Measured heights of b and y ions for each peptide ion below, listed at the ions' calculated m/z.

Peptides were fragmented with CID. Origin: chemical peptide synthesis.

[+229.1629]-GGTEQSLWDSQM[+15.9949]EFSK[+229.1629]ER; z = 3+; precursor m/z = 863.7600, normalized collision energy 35
448.264   250 "y5++"
661.419   749 "y3"
693.848   749 "y9++"
902.478   250 "b7"
1203.584   999 "b9"
1208.081   500 "b17++"

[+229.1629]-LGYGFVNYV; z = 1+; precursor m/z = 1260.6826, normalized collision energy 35
400.276   70 "b2"
494.261   10 "y4"
563.339   240 "b3"
620.361   320 "b4"
767.429   829 "b5"
866.497   709 "b6"
918.436   60 "y8"
980.540   999 "b7"
1143.604   939 "b8"

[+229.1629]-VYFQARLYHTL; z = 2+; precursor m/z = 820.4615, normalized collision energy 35
329.239   190 "b1"
370.208   50 "y3"
492.302   130 "b2"
497.787   60 "b6++"
533.272   20 "y4"
554.329   40 "b7++"
635.861   120 "b8++"
639.370   80 "b3"
646.356   30 "y5"
656.346   30 "y10++"
704.390   999 "b9++"
754.914   470 "b10++"
767.429   140 "b4"
802.457   290 "y6"
838.466   50 "b5"
873.494   70 "y7"
994.567   80 "b6"
1001.553   100 "y8"
1107.651   60 "b7"
1148.621   170 "y9"
1270.715   180 "b8"
1311.684   370 "y10"
1407.773   30 "b9"

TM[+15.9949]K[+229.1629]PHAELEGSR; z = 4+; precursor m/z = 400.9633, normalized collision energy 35
160.090   30 "y3++"
175.119   130 "y1"
224.611   20 "y4++"
249.090   80 "b2"
262.151   80 "y2"
281.153   50 "y5++"
300.151   10 "y8+++"
303.678   260 "b3++"
304.504   60 "b6+++"
319.172   999 "y3"
332.502   10 "y9+++"
347.518   370 "b7+++"
352.204   10 "b4++"
381.193   100 "y7++"
385.213   300 "b8+++"
420.734   120 "b5++"
428.227   849 "b9+++"
447.234   60 "b10+++"
448.215   280 "y4"
449.723   120 "y8++"
451.588   639 "y10+++"
456.252   60 "b6++"
476.245   30 "b11+++"
498.249   250 "y9++"
500.599   120 "y11+++"
520.773   709 "b7++"
561.299   70 "y5"
577.315   959 "b8++"
641.837   100 "b9++"

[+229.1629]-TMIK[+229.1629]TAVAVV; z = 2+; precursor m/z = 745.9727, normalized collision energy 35
331.218   20 "b1"
458.297   130 "y5"
458.805   50 "y7++"
462.258   20 "b2"
515.347   10 "y8++"
517.328   40 "b5++"
552.846   180 "b6++"
575.342   20 "b3"
602.380   579 "b7++"
637.899   729 "b8++"
687.433   999 "b9++"
916.603   30 "y7"
1029.687   10 "y8"
1104.685   10 "b6"
1160.727   30 "y9"
1203.754   10 "b7"